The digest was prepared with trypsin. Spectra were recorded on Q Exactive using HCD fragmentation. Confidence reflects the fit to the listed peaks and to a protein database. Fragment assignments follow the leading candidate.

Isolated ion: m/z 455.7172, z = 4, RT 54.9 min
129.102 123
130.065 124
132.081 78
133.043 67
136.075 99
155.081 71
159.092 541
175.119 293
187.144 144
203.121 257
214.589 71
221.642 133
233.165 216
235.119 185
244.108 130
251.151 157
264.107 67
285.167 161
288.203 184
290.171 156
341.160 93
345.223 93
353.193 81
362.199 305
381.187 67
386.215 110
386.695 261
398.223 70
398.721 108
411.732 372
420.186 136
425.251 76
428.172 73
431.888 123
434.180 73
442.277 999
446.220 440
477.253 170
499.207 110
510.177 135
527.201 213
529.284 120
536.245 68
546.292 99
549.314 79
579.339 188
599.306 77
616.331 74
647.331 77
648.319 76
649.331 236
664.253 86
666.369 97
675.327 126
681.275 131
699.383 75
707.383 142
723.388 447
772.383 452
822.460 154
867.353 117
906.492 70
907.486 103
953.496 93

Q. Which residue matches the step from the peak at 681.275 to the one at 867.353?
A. Subtraction gives 186.078, which matches the residue mass of tryptophan (W) (186.079).

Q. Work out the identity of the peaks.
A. 175.119 y1 +R, 288.203 y2 +L, 345.223 y3 +G, 442.277 y4 +P, 221.642 y4²⁺, 579.339 y5 +H, 290.171 y5²⁺, 666.369 y6 +S, 723.388 y7 +G, 362.199 y7²⁺, 822.460 y8 +V, 411.732 y8²⁺, 953.496 y9 +M, 477.253 y9²⁺, 647.331 y12²⁺ +PGW, 431.888 y12³⁺, 527.201 b5, 264.107 b5²⁺, 681.275 b7 +PG, 867.353 b8 +W, 434.180 b8²⁺, 425.251 y4-NH3, 649.331 y6-NH3, 353.193 y7-H2O²⁺, 133.043 a1, 499.207 a5, 155.081 internal-PG, 235.119 internal-HP, 244.108 internal-GW, 341.160 internal-PGW, 381.187 internal-VGSH, 159.092 imm(W)

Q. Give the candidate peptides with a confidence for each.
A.
1) C(cam)GTHAPGWMVGSHPGLR	secure

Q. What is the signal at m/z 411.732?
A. m/z 411.732 is assigned as y8²⁺, that is, the last 8 residues (VGSHPGLR), charge 2+.

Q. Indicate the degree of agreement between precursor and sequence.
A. Since the calculated m/z is 455.7174, the error works out to -0.5 ppm.

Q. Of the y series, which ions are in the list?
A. y1, y2, y3, y4, y5, y6, y7, y8, y9 and y12.